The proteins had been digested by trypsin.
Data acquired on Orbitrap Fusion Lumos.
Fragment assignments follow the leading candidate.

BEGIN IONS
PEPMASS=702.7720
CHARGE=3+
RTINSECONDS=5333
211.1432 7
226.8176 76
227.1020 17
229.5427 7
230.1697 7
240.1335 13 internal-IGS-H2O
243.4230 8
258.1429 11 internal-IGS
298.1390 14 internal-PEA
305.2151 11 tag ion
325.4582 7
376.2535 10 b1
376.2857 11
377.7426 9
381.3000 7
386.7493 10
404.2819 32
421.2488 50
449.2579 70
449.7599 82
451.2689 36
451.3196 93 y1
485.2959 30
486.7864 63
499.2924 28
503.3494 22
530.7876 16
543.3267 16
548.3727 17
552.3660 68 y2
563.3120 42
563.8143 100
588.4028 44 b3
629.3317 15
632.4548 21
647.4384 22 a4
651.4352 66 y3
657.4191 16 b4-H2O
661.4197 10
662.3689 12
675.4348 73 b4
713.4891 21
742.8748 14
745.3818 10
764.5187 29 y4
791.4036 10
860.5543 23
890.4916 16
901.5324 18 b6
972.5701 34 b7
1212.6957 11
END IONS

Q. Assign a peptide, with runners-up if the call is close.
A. [+304.2071]-ALVSPEAIGSLIVTK[+304.2071] (prob. 99%)

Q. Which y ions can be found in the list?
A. y1, y2, y3 and y4.

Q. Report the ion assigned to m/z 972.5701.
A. Ion b7 is the peak at m/z 972.5701: the first 7 residues (ALVSPEA), charge 1+.

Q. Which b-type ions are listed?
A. b1, b3, b4, b6 and b7.

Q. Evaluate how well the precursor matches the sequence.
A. Against the calculated m/z of 702.7725, the error is -0.7 ppm.